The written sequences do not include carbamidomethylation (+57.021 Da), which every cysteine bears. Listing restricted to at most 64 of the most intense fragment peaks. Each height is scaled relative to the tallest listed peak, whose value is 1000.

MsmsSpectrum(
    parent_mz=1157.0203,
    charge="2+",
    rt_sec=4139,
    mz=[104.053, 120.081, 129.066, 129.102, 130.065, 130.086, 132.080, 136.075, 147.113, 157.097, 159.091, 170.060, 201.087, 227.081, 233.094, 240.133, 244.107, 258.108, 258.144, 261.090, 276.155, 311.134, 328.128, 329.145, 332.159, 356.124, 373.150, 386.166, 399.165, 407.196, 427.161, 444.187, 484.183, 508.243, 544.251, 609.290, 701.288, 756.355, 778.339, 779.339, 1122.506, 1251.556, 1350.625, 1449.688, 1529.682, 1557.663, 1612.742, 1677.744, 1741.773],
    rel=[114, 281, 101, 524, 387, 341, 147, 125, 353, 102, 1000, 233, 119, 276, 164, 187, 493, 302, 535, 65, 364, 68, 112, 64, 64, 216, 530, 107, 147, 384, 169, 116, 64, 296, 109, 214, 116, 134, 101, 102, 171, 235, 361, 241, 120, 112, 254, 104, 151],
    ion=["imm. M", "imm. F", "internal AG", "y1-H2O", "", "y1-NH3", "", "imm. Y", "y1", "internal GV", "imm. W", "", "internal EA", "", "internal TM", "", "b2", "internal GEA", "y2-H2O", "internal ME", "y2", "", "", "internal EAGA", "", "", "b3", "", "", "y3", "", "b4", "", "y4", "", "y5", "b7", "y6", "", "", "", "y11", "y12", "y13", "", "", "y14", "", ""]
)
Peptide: WGEAGAEYVVESTGVFTTMEK plus a sodium ion in place of a proton (+21.982 Da), site not determined (strong, 90%)

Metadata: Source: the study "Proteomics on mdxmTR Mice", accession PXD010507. Material from Mus musculus was analysed. Label-free proteomics of skeletal muscle from mdxmTR mice, a Duchenne muscular dystrophy model lacking dystrophin and the telomerase RNA component. Conditions of this sample: strain: mdxmTR; material: skeletal muscle. The protease used was trypsin. The peptides were measured on Q Exactive.